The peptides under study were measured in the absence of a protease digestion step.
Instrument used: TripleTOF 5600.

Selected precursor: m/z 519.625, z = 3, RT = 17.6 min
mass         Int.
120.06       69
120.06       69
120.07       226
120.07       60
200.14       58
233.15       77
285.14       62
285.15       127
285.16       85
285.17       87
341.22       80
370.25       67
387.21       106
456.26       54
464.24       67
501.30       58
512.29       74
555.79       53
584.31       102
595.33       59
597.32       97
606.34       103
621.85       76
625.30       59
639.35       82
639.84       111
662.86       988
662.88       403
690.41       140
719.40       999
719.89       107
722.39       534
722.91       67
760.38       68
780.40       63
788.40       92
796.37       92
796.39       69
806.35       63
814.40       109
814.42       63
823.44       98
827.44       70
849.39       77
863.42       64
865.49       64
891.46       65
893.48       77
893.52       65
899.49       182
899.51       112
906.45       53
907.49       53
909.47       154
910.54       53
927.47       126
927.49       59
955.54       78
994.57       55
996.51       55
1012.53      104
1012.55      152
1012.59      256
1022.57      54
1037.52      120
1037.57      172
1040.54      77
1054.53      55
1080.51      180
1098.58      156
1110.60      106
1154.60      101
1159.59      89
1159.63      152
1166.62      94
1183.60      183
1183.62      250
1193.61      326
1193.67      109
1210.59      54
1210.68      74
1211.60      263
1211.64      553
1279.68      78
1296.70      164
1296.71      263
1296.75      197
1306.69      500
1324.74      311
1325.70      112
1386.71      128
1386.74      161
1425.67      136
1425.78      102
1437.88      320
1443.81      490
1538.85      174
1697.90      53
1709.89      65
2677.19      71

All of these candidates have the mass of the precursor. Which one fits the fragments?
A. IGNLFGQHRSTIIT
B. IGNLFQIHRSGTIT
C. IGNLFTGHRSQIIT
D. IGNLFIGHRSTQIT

Option A. b and y ions matched in the spectrum: 17 for A, 12 for B, 14 for C and 12 for D.

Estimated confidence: 99%
Peak assignments:
mz,ion
120.07,y1
233.15,y2
285.16,b3
512.29,b9^2+
555.79,b10^2+
584.31,b6-H2O
597.32,b11-H2O^2+
662.86,b12^2+
690.41,y6
719.40,b13^2+
719.89,b13^2+ isotope
722.39,y13^2+
955.54,y8
994.57,y9-H2O
1012.55,y9
1110.60,b10
1159.63,y10
1183.62,a11
1193.61,b11-H2O
1211.64,b11
1296.71,a12
1306.69,b12-H2O
1324.74,b12
1386.74,y12
1425.78,y13-H2O
1443.81,y13